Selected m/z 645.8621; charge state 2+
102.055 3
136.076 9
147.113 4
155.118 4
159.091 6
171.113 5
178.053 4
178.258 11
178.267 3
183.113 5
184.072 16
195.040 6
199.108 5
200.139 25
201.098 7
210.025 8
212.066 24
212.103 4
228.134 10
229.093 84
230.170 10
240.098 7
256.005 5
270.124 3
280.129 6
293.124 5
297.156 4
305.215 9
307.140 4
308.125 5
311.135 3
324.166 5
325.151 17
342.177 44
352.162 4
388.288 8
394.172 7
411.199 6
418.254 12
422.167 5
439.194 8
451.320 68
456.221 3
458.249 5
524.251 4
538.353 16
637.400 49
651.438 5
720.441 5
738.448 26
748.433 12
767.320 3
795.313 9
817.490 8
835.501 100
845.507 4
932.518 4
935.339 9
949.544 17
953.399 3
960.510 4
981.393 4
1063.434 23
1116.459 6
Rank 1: NNLNPTWK(+304.21) [confident]
PTMs: a TMTpro tag on K8
Elemental formula: C52[13C]7H92N14[15N]2O16
Calculated mass: 1289.7053 Da
Precursor mass error: +3.4 ppm
Observed mass: 1289.710 Da
Interpreted peaks:
159.091 → W immonium
171.113 → internal-PT-CO
199.108 → internal-PT
200.139 → internal-NL-CO
201.098 → a2
212.066 → b2-NH3
212.103 → internal-NP
228.134 → internal-NL
229.093 → b2
305.215 → tag ion
324.166 → b3-H2O
325.151 → b3-NH3
342.177 → b3
418.254 → y4++
439.194 → b4-NH3
451.320 → y1
456.221 → b4
637.400 → y2
720.441 → y3-H2O
738.448 → y3
817.490 → y4-H2O
835.501 → y4
932.518 → y5-NH3
949.544 → y5

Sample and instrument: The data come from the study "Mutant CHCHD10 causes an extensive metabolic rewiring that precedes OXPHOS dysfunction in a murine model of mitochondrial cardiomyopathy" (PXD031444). organism=Mus musculus. Sample details: material: heart. The peptides result from digestion with trypsin. Precursors were fragmented using HCD; instrument: Orbitrap Fusion Lumos.